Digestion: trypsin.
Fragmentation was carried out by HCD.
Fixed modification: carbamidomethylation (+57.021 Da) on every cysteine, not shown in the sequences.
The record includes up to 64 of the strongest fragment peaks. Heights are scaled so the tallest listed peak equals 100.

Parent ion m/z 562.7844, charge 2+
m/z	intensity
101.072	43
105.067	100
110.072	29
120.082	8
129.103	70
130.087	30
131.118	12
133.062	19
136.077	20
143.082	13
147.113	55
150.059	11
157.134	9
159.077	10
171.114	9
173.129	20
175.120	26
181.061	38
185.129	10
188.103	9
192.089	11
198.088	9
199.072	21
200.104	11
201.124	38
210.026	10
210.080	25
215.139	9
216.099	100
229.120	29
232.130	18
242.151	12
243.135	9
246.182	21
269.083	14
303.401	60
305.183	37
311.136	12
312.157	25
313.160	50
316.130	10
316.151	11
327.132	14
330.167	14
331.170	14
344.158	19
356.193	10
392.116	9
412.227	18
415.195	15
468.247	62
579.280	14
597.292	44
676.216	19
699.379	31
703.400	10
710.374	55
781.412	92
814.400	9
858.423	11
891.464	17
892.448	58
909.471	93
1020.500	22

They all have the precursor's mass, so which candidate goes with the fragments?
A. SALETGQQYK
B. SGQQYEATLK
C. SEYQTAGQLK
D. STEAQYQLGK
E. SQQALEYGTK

(E)
Matching b and y ions: 3 for A, 1 for B, 1 for C, 1 for D and 10 for E.

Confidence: 99%
Assignments:
101.072: imm. Q
129.103: y1-H2O
130.087: y1-NH3
136.077: imm. Y
147.113: y1
157.134: AL-CO internal
159.077: GT internal
185.129: AL internal
188.103: a2
198.088: b2-H2O
199.072: b2-NH3
200.104: QA internal
215.139: LE-CO internal
216.099: b2
243.135: LE internal
305.183: y3
327.132: b3-NH3
344.158: b3
415.195: b4
468.247: y4
579.280: y5-H2O
597.292: y5
710.374: y6
781.412: y7
891.464: y8-H2O
892.448: y8-NH3
909.471: y8
1020.500: y9-NH3